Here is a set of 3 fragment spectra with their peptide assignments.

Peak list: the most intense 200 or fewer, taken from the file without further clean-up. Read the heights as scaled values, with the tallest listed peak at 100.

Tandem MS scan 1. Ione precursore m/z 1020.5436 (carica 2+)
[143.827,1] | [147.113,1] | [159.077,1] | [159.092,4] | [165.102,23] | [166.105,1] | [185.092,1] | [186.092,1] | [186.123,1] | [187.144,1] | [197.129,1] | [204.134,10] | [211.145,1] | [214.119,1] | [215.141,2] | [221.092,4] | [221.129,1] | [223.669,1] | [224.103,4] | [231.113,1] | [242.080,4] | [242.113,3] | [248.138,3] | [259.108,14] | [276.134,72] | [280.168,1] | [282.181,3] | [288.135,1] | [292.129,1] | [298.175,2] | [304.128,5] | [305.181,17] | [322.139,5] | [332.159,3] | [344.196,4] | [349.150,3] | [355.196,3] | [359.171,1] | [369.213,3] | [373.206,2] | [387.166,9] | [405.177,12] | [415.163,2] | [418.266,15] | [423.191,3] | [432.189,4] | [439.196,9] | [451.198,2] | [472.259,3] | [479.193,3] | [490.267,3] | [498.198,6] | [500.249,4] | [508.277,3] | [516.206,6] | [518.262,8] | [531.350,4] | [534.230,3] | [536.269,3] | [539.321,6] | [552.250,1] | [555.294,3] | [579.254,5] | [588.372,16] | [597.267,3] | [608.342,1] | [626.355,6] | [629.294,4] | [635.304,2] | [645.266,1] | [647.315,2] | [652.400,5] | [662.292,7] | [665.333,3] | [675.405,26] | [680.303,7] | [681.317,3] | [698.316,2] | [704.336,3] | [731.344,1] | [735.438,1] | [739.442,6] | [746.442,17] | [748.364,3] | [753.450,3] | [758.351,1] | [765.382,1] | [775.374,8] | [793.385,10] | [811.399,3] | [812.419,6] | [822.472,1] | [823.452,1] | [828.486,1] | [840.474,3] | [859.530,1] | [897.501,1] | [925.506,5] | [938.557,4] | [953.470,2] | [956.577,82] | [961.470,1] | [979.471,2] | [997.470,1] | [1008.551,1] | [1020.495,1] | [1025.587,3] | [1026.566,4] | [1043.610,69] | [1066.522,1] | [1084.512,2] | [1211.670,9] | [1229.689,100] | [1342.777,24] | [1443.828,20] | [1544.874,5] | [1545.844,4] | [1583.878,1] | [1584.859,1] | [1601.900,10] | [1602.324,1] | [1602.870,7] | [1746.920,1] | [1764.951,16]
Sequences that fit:
* FQYGTTIWSPLASGLLTGK - 99%
Bonds covered: 17 of 18; Observed mass: 2039.073 Da
Fragment annotation: 147.113 y(1), 204.134 y(2), 305.181 y(3), 418.266 y(4), 531.350 y(5), 588.372 y(6), 675.405 y(7), 746.442 y(8), 859.530 y(9), 956.577 y(10), 1043.610 y(11), 1229.689 y(12), 1342.777 y(13), 1443.828 y(14), 1544.874 y(15), 1601.900 y(16), 1764.951 y(17), 276.134 b(2), 439.196 b(3), 597.267 b(5), 698.316 b(6), 811.399 b(7), 997.470 b(8), 1084.512 b(9), 186.123 y(2)-H2O, 1211.670 y(12)-H2O, 1583.878 y(16)-H2O, 1584.859 y(16)-NH3, 259.108 b(2)-NH3, 479.193 b(4)-NH3, 579.254 b(5)-H2O, 680.303 b(6)-H2O, 793.385 b(7)-H2O, 979.471 b(8)-H2O, 248.138 a(2), 159.077 internal-GT, 185.092 internal-SP, 187.144 internal-TI-CO, 197.129 internal-TI-H2O, 211.145 internal-PL, 215.141 internal-TI, 221.092 internal-YG, 280.168 internal-SPL-H2O, 282.181 internal-PLA, 292.129 internal-QY, 298.175 internal-SPL, 304.128 internal-YGT-H2O, 322.139 internal-YGT, 349.150 internal-QYG, 369.213 internal-SPLA, 373.206 internal-GTTI, 423.191 internal-YGTT, 539.321 internal-PLASGL, 159.092 imm(W)

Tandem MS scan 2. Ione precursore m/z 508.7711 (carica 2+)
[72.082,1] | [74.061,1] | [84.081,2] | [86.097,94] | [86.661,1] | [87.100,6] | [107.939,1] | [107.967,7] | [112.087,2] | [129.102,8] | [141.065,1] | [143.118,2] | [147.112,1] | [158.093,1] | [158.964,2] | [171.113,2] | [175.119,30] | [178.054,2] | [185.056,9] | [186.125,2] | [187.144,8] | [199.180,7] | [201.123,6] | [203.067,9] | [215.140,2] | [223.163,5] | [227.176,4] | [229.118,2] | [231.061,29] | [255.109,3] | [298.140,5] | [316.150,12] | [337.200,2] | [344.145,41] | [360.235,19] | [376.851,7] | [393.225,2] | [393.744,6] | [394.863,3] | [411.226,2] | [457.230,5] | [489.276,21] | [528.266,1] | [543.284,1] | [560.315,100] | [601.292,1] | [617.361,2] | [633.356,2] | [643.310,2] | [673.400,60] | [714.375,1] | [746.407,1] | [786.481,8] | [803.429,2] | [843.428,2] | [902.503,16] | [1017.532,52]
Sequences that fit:
* DDLLAEGKR - 99%
Bonds covered: 6 of 8; Observed mass: 1015.528 Da
Fragment annotation: 175.119 y(1), 360.235 y(3), 489.276 y(4), 560.315 y(5), 673.400 y(6), 337.200 y(6)^2, 786.481 y(7), 393.744 y(7)^2, 231.061 b(2), 344.145 b(3), 457.230 b(4), 528.266 b(5), 158.093 y(1)-NH3, 543.284 y(5)-NH3, 203.067 a(2), 316.150 a(3), 186.125 internal-GK, 199.180 internal-LL-CO, 201.123 internal-DL-CO, 227.176 internal-LL, 229.118 internal-DL, 84.081 imm(K-NH3), 86.097 imm(L/I), 112.087 imm(R-NH3), 87.100 imm(L/I)+i

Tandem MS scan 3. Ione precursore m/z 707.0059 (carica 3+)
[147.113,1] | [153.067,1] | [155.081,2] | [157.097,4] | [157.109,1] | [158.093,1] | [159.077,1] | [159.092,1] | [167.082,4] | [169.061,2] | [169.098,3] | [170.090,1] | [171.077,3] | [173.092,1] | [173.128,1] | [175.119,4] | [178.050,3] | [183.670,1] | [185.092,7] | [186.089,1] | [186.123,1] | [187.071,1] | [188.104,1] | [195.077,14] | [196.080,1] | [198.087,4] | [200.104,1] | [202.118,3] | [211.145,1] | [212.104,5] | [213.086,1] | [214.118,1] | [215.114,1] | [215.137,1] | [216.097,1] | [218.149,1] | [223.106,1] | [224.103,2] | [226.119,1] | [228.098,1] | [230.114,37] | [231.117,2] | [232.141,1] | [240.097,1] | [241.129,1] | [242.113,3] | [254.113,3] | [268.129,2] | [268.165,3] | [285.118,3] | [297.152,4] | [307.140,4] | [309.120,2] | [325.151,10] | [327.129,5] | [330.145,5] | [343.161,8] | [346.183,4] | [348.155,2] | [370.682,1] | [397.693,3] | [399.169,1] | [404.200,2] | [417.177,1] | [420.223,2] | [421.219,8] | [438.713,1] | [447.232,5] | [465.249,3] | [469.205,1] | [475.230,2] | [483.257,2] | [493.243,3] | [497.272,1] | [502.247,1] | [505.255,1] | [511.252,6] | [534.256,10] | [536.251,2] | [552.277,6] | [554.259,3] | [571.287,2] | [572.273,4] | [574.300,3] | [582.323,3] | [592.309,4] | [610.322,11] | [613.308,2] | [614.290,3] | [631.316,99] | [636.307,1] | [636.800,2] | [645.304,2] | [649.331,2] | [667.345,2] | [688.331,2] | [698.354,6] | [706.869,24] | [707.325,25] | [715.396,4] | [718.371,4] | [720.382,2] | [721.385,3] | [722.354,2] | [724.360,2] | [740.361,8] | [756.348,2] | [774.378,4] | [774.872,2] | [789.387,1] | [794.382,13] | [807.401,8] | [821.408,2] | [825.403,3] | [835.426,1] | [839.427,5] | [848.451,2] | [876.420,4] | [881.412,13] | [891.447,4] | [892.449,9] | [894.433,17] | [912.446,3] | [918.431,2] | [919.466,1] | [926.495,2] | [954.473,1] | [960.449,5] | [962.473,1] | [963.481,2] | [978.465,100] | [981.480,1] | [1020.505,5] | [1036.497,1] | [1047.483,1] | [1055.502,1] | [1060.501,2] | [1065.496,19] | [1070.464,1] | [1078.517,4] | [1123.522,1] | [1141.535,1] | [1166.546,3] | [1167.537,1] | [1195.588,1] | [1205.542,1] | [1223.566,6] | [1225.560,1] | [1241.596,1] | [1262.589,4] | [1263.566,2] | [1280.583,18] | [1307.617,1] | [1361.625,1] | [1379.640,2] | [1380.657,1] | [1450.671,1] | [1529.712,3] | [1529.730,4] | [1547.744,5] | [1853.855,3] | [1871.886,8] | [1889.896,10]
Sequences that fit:
* TQPGSTPAVGGTSPSYPSTGGGR - 99%
Bonds covered: 15 of 22; Observed mass: 2117.996 Da
Fragment annotation: 175.119 y(1), 232.141 y(2), 346.183 y(4), 447.232 y(5), 631.316 y(7), 794.382 y(8), 397.693 y(8)^2, 881.412 y(9), 978.465 y(10), 1065.496 y(11), 1166.546 y(12), 1223.566 y(13), 1280.583 y(14), 1547.744 y(17), 774.378 y(17)^2, 1889.896 y(21), 230.114 b(2), 572.273 b(6), 740.361 b(8), 839.427 b(9), 157.109 y(1)-H2O, 158.093 y(1)-NH3, 215.114 y(2)-NH3, 613.308 y(7)-H2O, 614.290 y(7)-NH3, 960.449 y(10)-H2O, 1047.483 y(11)-H2O, 1263.566 y(14)-NH3, 1529.730 y(17)-H2O, 1871.886 y(21)-H2O, 212.104 b(2)-H2O, 213.086 b(2)-NH3, 554.259 b(6)-H2O, 722.354 b(8)-H2O, 821.408 b(9)-H2O, 1307.617 b(15)-H2O, 202.118 a(2), 155.081 internal-PG, 157.097 internal-VG, 159.077 internal-GT, 167.082 internal-SP-H2O, 169.098 internal-PA, 185.092 internal-SP, 198.087 internal-GGT-H2O, 214.118 internal-VGG, 216.097 internal-GGT, 224.103 internal-PGS-H2O, 226.119 internal-QP, 242.113 internal-PGS, 268.165 internal-PAV, 330.145 internal-PSY-H2O, 343.161 internal-PGST, 348.155 internal-PSY, 483.257 internal-PAVGGT, 511.252 internal-PGSTPA, 231.117 b(2)+i

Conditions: Taxonomy: Verticillium dahliae JR2. Digestion was done with trypsin. Spectrometer: Q Exactive HF. The software merged each recognised isotope cluster into one peak at charge 1.